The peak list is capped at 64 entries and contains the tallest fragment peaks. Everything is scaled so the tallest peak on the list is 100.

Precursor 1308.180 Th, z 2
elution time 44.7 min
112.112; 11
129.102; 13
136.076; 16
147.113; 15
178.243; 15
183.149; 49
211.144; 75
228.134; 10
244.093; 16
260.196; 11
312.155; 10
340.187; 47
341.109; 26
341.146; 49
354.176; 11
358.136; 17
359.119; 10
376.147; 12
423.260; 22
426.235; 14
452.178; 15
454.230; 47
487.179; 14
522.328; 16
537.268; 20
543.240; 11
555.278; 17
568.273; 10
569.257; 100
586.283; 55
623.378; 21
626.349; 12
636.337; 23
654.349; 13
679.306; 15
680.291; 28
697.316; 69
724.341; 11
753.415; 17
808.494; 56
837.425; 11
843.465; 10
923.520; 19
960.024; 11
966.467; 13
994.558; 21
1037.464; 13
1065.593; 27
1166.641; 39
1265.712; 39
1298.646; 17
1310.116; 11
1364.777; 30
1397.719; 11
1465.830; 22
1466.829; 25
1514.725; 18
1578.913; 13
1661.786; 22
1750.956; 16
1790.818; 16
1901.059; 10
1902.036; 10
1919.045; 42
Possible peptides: {"[+26.0157]-LAENDQPAGDLTVVTAADGKTVYLK": "probable"}
Theoretical neutral mass: 2614.3490 Da
Intensity explained: 74%
Backbone bonds with an ion: 20 of 24
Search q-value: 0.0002
From protein: Lipocalin-like domain-containing protein (CUB97_06975, A0A2M8M9W2)
Order not shown by the fragments: L1-A2, P7-A8, G9-D10, G19-K20
Labelled peaks:
112.112; 11 "a1"
129.102; 13 "y1-H2O"
136.076; 16 "Imm-Y"
147.113; 15 "y1"
178.243; 15 "?"
183.149; 49 "a2"
211.144; 75 "b2"
228.134; 10 "?"
244.093; 16 "int EN"
260.196; 11 "y2"
312.155; 10 "?"
340.187; 47 "b3"
341.109; 26 "int END-H2O"
341.146; 49 "int DQP"
354.176; 11 "int QPAG"
358.136; 17 "int NDQ"
359.119; 10 "int END"
376.147; 12 "?"
423.260; 22 "y3"
426.235; 14 "a4"
452.178; 15 "?"
454.230; 47 "b4"
487.179; 14 "int ENDQ"
522.328; 16 "y4"
537.268; 20 "?"
543.240; 11 "?"
555.278; 17 "int PAGDLT"
568.273; 10 "?"
569.257; 100 "b5"
586.283; 55 "?"
623.378; 21 "y5"
626.349; 12 "?"
636.337; 23 "?"
654.349; 13 "?"
679.306; 15 "b6-H2O"
680.291; 28 "b6-NH3"
697.316; 69 "b6"
724.341; 11 "?"
753.415; 17 "?"
808.494; 56 "y7"
837.425; 11 "?"
843.465; 10 "?"
923.520; 19 "y8"
960.024; 11 "y19++"
966.467; 13 "?"
994.558; 21 "y9"
1037.464; 13 "?"
1065.593; 27 "y10"
1166.641; 39 "y11"
1265.712; 39 "y12"
1298.646; 17 "?"
1310.116; 11 "?"
1364.777; 30 "y13"
1397.719; 11 "?"
1465.830; 22 "y14"
1466.829; 25 "y14 isotope"
1514.725; 18 "?"
1578.913; 13 "y15"
1661.786; 22 "?"
1750.956; 16 "y17"
1790.818; 16 "?"
1901.059; 10 "?"
1902.036; 10 "y19-NH3"
1919.045; 42 "y19"

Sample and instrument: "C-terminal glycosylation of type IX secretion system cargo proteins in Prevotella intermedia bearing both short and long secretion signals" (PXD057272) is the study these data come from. This sample is of Prevotella intermedia ATCC 25611 = DSM 20706 origin. Sample details: strain: ATCC 25611; medium: brain-heart infusion and tryptic soy broth with hemin, vitamin K and cysteine; time: 24 h growth. Peptides were generated by digestion with trypsin. MS instrument: Orbitrap Fusion Lumos.